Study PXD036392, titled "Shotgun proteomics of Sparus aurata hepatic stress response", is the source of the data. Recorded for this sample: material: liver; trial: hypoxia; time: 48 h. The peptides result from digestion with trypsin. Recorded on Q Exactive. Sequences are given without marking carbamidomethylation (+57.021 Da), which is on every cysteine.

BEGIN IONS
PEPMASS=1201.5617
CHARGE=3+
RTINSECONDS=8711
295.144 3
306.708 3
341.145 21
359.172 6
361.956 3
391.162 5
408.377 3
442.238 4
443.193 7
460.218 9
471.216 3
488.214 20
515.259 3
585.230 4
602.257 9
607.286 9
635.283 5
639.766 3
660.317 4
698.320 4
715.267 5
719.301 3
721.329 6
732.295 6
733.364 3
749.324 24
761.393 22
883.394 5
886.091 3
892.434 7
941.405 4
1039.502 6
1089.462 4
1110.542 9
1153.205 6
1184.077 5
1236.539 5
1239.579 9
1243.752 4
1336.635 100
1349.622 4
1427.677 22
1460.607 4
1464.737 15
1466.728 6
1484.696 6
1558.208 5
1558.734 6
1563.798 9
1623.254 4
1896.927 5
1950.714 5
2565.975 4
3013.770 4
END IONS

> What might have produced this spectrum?
FPNEFNPENFLNDQGEFVKPEAFMPFSTGPR
Assignment confidence: high, 99%
Next best: n/a

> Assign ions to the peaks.
internal PNE = 341.145; b3 = 359.172; internal NEF = 391.162; a4 = 460.218; internal LNDQ = 471.216; b4 = 488.214; internal PNEFN = 602.257; a5 = 607.286; b5 = 635.283; a6 = 721.329; b6-NH3 = 732.295; b6 = 749.324; y7 = 761.393; y8 = 892.434; y9 = 1039.502; b9 = 1089.462; y10 = 1110.542; y21(2+) = 1184.077; b10 = 1236.539; y11 = 1239.579; y12 = 1336.635; b11 = 1349.622; y25(2+) = 1427.677; y13 = 1464.737; y26(2+) = 1484.696; y14 = 1563.798; y17 = 1896.927